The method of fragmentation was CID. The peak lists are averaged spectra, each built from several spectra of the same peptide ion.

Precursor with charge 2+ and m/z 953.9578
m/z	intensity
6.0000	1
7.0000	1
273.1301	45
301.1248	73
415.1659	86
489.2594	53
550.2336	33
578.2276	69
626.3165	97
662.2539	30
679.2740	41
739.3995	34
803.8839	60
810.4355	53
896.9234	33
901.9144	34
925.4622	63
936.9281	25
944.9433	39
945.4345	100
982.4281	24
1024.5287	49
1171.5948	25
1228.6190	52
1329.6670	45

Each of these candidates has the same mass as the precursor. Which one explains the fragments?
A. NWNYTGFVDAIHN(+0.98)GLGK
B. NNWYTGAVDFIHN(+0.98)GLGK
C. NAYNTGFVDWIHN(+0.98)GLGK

Final answer: A, NWNYTGFVDAIHN(+0.98)GLGK.

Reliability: 0.99
Fragment ions: [(273.1301, "a(2)"), (301.1248, "b(2)"), (415.1659, "b(3)"), (489.2594, "y(5)"), (550.2336, "a(4)"), (578.2276, "b(4)"), (626.3165, "y(6)"), (662.2539, "b(5)-NH3"), (679.2740, "b(5)"), (739.3995, "y(7)"), (803.8839, "y(15)²⁺"), (810.4355, "y(8)"), (896.9234, "y(16)²⁺"), (925.4622, "y(9)"), (944.9433, "parent-H2O²⁺"), (945.4345, "parent-NH3²⁺"), (982.4281, "b(8)"), (1024.5287, "y(10)"), (1171.5948, "y(11)"), (1228.6190, "y(12)"), (1329.6670, "y(13)")]